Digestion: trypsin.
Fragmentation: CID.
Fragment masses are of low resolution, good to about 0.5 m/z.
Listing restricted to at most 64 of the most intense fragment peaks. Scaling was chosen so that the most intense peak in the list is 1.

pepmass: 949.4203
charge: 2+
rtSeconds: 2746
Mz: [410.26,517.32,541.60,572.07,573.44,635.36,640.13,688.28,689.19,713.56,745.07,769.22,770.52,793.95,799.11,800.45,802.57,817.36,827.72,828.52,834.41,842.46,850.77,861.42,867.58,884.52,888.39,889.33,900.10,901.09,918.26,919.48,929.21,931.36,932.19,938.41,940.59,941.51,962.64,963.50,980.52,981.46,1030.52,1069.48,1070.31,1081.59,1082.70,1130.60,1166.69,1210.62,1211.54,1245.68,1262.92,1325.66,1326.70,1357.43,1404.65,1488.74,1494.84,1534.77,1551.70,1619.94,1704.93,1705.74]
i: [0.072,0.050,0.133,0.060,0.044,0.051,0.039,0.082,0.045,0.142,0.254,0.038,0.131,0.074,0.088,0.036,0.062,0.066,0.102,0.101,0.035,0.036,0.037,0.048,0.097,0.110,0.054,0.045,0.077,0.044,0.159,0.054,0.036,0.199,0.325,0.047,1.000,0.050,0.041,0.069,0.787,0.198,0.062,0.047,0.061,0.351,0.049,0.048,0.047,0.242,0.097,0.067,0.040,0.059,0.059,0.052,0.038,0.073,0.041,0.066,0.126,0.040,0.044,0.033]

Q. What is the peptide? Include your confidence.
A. MYDYDETPINDGHSLK - 99%

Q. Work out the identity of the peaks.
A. precursor-H2O++ 940.59, y9 980.52, y10 1081.59, y13++ 745.07, y11 1210.62, y9 M+1 981.46, b7 918.26, y10++ 541.60, y7 770.52, b13 1551.70, y11 M+1 1211.54, b15-H2O++ 867.58, b5 688.28, y13 1488.74, b3 410.26, y9-NH3 963.50, b6 817.36, b13-NH3 1534.77, y14++ 802.57, y12 1325.66, y12 M+1 1326.70, b11 1357.43, y10 M+1 1082.70, b5 M+1 689.19, y9-H2O 962.64

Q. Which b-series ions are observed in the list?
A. b3, b5, b6, b7, b11 and b13.

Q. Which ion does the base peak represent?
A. m/z 940.59, ion precursor-H2O++, the whole peptide after loss of water.

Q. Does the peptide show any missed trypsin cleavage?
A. Count: 0.